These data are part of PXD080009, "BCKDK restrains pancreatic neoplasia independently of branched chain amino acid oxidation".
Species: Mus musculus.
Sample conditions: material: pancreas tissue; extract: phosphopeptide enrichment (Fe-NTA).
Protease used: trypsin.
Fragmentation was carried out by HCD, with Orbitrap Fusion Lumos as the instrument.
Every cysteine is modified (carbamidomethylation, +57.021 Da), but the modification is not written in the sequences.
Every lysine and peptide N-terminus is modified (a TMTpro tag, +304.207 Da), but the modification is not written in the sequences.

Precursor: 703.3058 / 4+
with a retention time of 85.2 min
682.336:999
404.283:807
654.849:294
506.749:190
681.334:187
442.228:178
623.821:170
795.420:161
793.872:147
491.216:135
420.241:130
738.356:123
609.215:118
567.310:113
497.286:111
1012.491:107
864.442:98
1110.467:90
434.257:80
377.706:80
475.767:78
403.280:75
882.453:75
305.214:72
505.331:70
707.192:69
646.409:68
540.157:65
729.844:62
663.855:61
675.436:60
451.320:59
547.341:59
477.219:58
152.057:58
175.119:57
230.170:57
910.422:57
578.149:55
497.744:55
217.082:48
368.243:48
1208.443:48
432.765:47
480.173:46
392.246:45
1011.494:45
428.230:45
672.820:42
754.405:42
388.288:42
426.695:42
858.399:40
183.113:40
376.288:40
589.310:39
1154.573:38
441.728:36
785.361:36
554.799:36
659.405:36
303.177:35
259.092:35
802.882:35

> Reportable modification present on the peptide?
Yes, it is modified: phosphorylation on S10 and phosphorylation on S11.

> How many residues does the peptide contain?
Its length is 17 residues.

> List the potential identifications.
DFDISEQNDS(ph)S(ph)DEEKQR
Confidence: 99%

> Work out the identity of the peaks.
m/z 175.12: y1
m/z 303.18: y2
m/z 305.21: whole tag
m/z 368.24: y3^2
m/z 392.25: a1
m/z 420.24: b1
m/z 432.77: y4^2
m/z 497.29: y5^2
m/z 554.80: y6^2
m/z 567.31: b2
m/z 589.31: y7-98^2
m/z 682.34: b3
m/z 795.42: b4
m/z 864.44: b5-18
m/z 882.45: b5
m/z 1011.49: b6

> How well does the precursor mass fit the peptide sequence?
The m/z calculates to 703.3067, so the error is -1.3 ppm.